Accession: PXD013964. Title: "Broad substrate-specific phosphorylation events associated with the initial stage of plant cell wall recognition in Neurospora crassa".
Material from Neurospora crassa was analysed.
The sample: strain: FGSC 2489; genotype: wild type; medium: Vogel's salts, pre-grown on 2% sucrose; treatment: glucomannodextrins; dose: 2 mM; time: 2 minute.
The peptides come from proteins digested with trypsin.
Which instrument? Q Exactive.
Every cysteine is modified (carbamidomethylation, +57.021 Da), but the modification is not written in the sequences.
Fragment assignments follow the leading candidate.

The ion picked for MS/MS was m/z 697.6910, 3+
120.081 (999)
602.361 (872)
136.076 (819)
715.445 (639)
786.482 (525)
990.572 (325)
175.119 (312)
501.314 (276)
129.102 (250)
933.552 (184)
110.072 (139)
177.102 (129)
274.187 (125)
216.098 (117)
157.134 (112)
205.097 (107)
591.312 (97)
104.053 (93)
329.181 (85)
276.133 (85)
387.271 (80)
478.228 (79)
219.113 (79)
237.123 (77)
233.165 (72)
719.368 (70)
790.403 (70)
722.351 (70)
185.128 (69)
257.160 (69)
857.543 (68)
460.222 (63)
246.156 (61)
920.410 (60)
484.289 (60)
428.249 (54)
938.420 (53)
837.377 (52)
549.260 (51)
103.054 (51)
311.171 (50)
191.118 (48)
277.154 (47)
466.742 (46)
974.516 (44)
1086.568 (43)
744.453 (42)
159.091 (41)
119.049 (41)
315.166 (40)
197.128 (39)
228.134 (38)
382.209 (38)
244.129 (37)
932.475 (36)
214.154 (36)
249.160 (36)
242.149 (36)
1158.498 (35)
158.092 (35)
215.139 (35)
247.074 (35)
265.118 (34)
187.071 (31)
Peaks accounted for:
175.12: y1 +R
274.19: y2 +V
387.27: y3 +I
501.31: y4 +N
602.36: y5 +T
715.45: y6 +I
786.48: y7 +A
933.55: y8 +F
990.57: y9 +G
187.07: b2 +AD
315.17: b3 +K
478.23: b4 +Y
591.31: b5 +L
722.35: b6 +M
837.38: b7 +D
938.42: b8 +T
158.09: y1-NH3
257.16: y2-NH3
484.29: y4-NH3
460.22: b4-H2O
920.41: b8-H2O
157.13: internal-AI-CO
177.10: internal-GF-CO
185.13: internal-AI
191.12: internal-FA-CO
197.13: internal-IT-H2O
205.10: internal-GF
215.14: internal-IT
216.10: internal-TN
219.11: internal-FA
228.13: internal-NI
237.12: internal-TY-CO
244.13: internal-DK
247.07: internal-MD
249.16: internal-YL-CO
265.12: internal-TY
276.13: internal-GFA
277.15: internal-YL
311.17: internal-ITN-H2O
329.18: internal-ITN
428.25: internal-TNIV
104.05: imm M
120.08: imm F
136.08: imm Y
Plausible peptides:
- ADKYLMDTYGFAITNIVR (confidence 0.99)
Modifications: none | Theoretical neutral mass: 2090.0507 Da | Error: +0.2 ppm | Intensity explained: 85% | Taxon: Neurospora crassa | Precursor neutral mass: 2090.051 Da | Order not fixed by the main ion series: A1-D2